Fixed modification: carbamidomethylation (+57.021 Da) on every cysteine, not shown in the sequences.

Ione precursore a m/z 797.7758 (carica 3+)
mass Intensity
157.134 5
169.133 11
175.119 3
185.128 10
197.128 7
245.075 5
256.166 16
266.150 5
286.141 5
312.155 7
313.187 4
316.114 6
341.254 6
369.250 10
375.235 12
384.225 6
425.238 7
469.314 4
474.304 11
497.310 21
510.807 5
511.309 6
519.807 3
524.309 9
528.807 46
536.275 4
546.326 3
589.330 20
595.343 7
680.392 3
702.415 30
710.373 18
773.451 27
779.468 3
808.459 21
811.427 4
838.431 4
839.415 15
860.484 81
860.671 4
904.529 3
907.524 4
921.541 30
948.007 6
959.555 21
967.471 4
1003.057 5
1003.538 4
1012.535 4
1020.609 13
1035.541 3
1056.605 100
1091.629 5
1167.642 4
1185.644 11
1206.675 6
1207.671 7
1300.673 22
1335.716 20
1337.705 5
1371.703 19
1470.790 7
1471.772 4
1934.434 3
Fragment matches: 175.119 y1+, 375.235 y3+, 474.304 y4+, 589.330 y5+, 702.415 y6+, 773.451 y7+, 860.484 y8+, 959.555 y9+, 1056.605 y10+, 528.807 y10++, 1185.644 y11+, 1300.673 y12+, 1371.703 y13+, 1470.790 y14+, 948.007 y18++, 185.128 b2+, 256.166 b3+, 369.250 b4+, 497.310 b5+, 808.459 b8+, 921.541 b9+, 1020.609 b10+, 1206.675 b12+, 1335.716 b13+, 1167.642 y11-H2O+, 157.134 a2+, 341.254 a4+, 469.314 a5+, 169.133 int(PV-CO), 197.128 int(PV), 245.075 int(DE), 286.141 int(VAD), 312.155 int(PDV), 313.187 int(ALQ), 316.114 int(ADE), 425.238 int(PDVI), 524.309 int(PDVIV), 595.343 int(PDVIVA), 1207.671 b12+ M+1
Call: ALALQPDVIVADEPVSALDVSIR (99%)
Modified residues: none
Formula: C106H179N27O35
Calculated mass: 2390.3057 Da
Precursor mass error: -0.1 ppm
Share of listed intensity explained: 84%
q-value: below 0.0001
Species: Ferrimicrobium acidiphilum
Measured neutral mass: 2390.306 Da
Stretches of unproven order: A1-L2, P6-V8, S21-I22

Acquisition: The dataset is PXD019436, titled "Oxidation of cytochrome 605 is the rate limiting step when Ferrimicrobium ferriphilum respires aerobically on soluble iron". Material from Ferrimicrobium acidiphilum DSM 19497 was analysed. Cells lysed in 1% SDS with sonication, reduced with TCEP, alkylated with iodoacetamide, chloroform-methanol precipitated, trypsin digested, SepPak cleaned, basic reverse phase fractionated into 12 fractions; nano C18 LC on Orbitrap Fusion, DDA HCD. Conditions of this sample: strain: DSM 19497; material: cells. Proteins were cut into peptides with trypsin. Instrument: Orbitrap Fusion, HCD.